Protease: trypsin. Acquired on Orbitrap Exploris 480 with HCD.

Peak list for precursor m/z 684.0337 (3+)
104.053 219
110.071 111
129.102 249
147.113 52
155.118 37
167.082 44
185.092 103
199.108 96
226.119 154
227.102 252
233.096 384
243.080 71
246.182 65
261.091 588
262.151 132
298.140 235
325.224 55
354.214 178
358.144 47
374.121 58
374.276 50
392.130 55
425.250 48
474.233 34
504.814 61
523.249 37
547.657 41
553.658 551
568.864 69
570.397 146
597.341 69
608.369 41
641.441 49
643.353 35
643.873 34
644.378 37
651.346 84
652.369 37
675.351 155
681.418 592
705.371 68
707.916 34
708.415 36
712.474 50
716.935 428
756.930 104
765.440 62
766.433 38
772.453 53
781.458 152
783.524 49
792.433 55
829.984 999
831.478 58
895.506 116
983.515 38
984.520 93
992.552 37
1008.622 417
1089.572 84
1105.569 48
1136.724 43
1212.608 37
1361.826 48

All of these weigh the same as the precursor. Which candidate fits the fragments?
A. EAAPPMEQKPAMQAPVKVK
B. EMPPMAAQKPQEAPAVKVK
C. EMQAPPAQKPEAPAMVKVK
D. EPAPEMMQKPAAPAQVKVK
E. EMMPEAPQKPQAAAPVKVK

Option E. Match counts for b and y ions: 5 for A, 8 for B, 6 for C, 9 for D and 18 for E.

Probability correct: 99%
Peak annotations:
y1	147.113
y2	246.182
y3	374.276
y5	570.397
y6	641.441
y7	712.474
y10	1008.622
y10^2+	504.814
y11	1136.724
y11^2+	568.864
y13	1361.826
y13^2+	681.418
y14^2+	716.935
y15^2+	781.458
y16^2+	829.984
y16^3+	553.658
y17^2+	895.506
y17^3+	597.341
b2	261.091
b3	392.130
y1-H2O	129.102
y14-NH3^2+	708.415
y15-H2O^2+	772.453
b2-H2O	243.080
b3-H2O	374.121
a2	233.096
int PE-CO	199.108
int PQ	226.119
int PE	227.102
int PEA	298.140
int PVK	325.224
int PQK	354.214
int MPE	358.144
int APQK	425.250
int PEAPQ	523.249
int PEAPQK	651.346
immonium M	104.053